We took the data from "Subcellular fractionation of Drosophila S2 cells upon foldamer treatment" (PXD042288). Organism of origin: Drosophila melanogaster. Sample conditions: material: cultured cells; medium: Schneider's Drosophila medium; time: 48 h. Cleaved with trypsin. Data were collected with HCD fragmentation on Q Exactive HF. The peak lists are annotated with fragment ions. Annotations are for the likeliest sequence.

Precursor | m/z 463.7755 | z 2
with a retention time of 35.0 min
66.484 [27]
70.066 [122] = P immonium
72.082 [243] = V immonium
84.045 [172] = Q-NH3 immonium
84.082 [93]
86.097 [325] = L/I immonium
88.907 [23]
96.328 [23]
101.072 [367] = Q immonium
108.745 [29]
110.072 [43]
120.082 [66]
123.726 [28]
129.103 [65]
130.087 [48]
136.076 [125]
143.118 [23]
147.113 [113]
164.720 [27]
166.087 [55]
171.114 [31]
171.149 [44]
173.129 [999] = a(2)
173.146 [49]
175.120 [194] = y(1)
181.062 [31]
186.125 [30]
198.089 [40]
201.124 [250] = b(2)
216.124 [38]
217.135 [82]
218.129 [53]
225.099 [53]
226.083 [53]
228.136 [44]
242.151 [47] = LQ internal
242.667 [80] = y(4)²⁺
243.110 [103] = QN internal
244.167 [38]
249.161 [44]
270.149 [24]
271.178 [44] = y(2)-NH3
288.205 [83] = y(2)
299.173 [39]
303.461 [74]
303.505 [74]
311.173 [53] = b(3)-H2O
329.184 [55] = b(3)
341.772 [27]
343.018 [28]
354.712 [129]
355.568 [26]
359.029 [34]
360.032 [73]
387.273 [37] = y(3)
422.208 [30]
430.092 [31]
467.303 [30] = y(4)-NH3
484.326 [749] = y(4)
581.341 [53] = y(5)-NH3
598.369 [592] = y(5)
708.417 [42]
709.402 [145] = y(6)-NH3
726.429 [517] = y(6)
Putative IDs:
#1 SLQNPVLR - confident, 99%
PTMs: none; Chemical formula: C40H71N13O12; Intensity explained: 72%; Taxon: Drosophila melanogaster; Measured neutral mass: 925.536 Da